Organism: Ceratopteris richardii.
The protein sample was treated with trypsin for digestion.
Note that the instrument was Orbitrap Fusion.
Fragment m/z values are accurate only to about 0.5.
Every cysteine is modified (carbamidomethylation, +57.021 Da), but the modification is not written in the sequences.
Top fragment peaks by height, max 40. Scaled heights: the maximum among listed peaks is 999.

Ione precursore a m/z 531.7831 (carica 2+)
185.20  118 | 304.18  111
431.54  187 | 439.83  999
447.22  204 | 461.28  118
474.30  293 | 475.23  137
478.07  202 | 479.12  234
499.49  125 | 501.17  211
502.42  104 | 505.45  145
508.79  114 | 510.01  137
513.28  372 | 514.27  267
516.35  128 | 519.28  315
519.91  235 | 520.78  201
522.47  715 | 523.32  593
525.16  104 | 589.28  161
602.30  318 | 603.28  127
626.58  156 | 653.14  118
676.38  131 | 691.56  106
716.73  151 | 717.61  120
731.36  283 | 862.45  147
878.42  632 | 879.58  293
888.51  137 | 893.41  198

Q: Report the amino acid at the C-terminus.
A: Arginine, written R.

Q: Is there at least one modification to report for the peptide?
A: No reportable modification.

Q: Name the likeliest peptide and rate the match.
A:
1) LAFEQGIER, probability 99%

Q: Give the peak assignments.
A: {"439.83": "y(7)++", "522.47": "precursor-H2O++", "878.42": "y(7)", "602.30": "y(5)", "879.58": "y(7) iso1", "474.30": "y(4)", "731.36": "y(6)", "589.28": "b(5)", "888.51": "b(8)", "603.28": "y(5) iso1", "185.20": "b(2)", "461.28": "b(4)", "304.18": "y(2) or a(3)"}

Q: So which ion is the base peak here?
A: Peak at m/z 439.83, assigned y(7)++: the last 7 residues (FEQGIER), charge 2+.

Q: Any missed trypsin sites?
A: Count: 0.

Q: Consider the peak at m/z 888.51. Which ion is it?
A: Identity of m/z 888.51: b(8) - the first 8 residues (LAFEQGIE), charge 1+.

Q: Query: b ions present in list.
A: b2, b4, b5 and b8.